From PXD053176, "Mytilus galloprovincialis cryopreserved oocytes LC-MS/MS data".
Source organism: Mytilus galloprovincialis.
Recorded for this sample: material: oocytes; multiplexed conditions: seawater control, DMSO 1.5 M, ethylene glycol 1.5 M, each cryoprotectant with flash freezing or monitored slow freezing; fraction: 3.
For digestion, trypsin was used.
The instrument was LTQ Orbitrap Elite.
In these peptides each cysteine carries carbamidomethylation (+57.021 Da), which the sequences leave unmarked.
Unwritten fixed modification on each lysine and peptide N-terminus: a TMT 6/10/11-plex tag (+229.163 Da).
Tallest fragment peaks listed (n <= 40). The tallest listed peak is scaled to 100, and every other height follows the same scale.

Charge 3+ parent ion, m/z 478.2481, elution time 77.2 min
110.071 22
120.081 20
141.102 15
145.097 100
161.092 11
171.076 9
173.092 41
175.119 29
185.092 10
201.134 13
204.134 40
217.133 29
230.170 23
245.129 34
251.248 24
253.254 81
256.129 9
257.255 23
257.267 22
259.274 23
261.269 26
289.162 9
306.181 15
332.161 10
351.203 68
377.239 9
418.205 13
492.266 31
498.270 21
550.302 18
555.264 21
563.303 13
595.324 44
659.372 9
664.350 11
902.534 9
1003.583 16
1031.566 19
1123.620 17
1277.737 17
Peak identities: 110.071 [imm. H]; 120.081 [imm. F]; 175.119 [y1]; 230.170 [whole tag]; 289.162 [y2]; 377.239 [b1]; 418.205 [y3]; 492.266 [b2]; 555.264 [y4]; 563.303 [b3]; 664.350 [b4]
Candidate: FDATTLHENR [highly likely, 90%]
Mods: only the fixed ones | Formula: C59[13C]4H98N17[15N]O20 | Error: -5.9 ppm | Backbone bonds with an ion: 8 of 9 | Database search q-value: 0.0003 | Precursor neutral mass: 1431.722 Da